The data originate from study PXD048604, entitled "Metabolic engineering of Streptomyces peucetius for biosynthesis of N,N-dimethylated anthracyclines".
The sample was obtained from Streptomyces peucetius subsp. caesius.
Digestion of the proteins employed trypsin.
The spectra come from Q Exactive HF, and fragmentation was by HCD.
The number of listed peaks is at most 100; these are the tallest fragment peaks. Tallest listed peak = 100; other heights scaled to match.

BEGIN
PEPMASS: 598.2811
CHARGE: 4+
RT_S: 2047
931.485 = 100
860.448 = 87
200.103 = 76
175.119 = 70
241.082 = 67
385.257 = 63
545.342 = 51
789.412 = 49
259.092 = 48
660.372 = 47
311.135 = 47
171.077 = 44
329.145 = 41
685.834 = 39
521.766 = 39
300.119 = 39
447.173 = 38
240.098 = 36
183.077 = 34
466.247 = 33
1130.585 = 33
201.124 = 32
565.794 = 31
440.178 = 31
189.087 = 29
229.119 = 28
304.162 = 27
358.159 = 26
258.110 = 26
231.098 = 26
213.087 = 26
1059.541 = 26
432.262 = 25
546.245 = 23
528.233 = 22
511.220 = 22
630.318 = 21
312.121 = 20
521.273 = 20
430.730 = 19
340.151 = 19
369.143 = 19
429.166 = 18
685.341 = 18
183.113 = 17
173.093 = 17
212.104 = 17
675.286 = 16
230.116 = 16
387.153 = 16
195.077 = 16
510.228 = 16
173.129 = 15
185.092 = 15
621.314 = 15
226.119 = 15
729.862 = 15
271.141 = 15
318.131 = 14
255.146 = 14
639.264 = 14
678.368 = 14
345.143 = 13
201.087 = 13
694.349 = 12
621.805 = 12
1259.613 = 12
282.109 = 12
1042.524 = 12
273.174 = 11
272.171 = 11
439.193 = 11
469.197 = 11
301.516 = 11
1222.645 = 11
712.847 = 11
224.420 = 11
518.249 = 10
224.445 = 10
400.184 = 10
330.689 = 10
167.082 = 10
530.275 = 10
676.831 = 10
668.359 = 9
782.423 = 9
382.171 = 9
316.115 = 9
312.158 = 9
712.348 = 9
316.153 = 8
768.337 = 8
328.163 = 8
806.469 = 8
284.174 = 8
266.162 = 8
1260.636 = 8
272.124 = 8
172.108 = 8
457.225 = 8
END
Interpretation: STEEVEEQAQEAQAAEDLKER
Match probability: 99%
Modifications: none | Elemental formula: C96H156N28O43 | Error: +3.0 ppm | Intensity explained: 77% | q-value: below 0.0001 | Order not fixed by the main ion series: S1-T2, E7-Q8
Assigned peaks: {"171.077": "b2-H2O+", "172.108": "internal-QA-CO", "173.093": "internal-EA-CO", "175.119": "y1+", "183.077": "internal-EA-H2O", "189.087": "b2+", "200.103": "internal-QA", "201.087": "internal-EA", "201.124": "internal-EV-CO", "213.087": "internal-TE-H2O", "229.119": "internal-EV", "230.116": "internal-EQ-CO", "231.098": "internal-TE", "240.098": "internal-EQ-H2O", "241.082": "internal-EE-H2O", "258.110": "internal-EQ", "259.092": "internal-EE", "271.141": "internal-AQA", "272.124": "internal-AAE", "273.174": "y4++", "300.119": "b3-H2O+", "304.162": "y2+", "311.135": "internal-EQA-H2O", "316.115": "internal-AED", "318.131": "b3+", "328.163": "internal-QAQ", "329.145": "internal-EQA", "330.689": "y5++", "340.151": "internal-EEV-H2O", "358.159": "internal-EEV", "369.143": "internal-EEQ-H2O", "387.153": "internal-EEQ", "400.184": "internal-AQEA", "429.166": "b4-H2O+", "430.730": "y7++", "432.262": "y3+", "447.173": "b4+", "466.247": "y8++", "518.249": "a5+", "521.273": "y9-H2O++", "521.766": "y9-NH3++", "528.233": "b5-H2O+", "530.275": "y9++", "545.342": "y4+", "546.245": "b5+", "565.794": "y10++", "621.314": "y11-H2O++", "621.805": "y11-NH3++", "630.318": "y11++", "660.372": "y5+", "675.286": "b6+", "685.341": "y12-H2O++", "685.834": "y12-NH3++", "694.349": "y12++", "729.862": "y13++", "789.412": "y6+", "860.448": "y7+", "931.485": "y8+", "1042.524": "y9-NH3+", "1059.541": "y9+", "1130.585": "y10+", "1259.613": "y11+"}